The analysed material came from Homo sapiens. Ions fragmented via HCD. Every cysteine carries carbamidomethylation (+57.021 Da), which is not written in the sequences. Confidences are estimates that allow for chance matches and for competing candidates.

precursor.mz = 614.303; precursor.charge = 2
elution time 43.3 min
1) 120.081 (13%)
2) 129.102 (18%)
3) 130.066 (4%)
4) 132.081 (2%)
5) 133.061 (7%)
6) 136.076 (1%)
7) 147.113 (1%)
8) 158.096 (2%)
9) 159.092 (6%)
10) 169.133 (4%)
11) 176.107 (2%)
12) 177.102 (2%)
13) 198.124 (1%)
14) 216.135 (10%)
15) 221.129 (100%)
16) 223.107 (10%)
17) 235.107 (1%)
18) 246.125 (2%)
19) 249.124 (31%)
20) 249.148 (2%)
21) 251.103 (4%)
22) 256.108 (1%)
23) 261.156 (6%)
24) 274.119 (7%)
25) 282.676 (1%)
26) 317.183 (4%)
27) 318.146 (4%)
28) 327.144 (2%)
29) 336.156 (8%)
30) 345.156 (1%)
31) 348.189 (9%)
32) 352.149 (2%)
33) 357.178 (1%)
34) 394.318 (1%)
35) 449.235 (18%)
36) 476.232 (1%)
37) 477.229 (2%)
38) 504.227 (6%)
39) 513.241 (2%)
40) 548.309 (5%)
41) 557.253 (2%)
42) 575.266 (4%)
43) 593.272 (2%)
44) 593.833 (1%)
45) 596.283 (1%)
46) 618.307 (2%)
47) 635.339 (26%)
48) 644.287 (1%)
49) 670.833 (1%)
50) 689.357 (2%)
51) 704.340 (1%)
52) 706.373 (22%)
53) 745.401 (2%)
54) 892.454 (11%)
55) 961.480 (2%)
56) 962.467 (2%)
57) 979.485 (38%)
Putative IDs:
1) TFSWASVTSKN, near certain, 99%
Modifications: none
Chemical formula: C55H82N14O18
Monoisotopic mass: 1226.5932 Da
Bond coverage: 9 of 10
Measured neutral mass: 1226.591 Da
Order taken from the database: T1-F2
Peak assignments: 120.08 = imm. F; 133.06 = y1; 159.09 = imm. W; 198.12 = SK-18 internal; 216.14 = SK internal; 221.13 = a2; 235.11 = FS internal; 246.13 = SW-28 internal; 249.12 = b2; 256.11 = SW-18 internal; 261.16 = y2; 274.12 = SW internal; 317.18 = TSK internal; 318.15 = b3-18; 327.14 = SWA-18 internal; 336.16 = b3; 345.16 = SWA internal; 348.19 = y3; 449.24 = y4; 504.23 = b4-18; 548.31 = y5; 575.27 = b5-18; 593.27 = b5; 618.31 = y6-17; 635.34 = y6; 706.37 = y7; 892.45 = y8; 961.48 = y9-18; 962.47 = y9-17; 979.49 = y9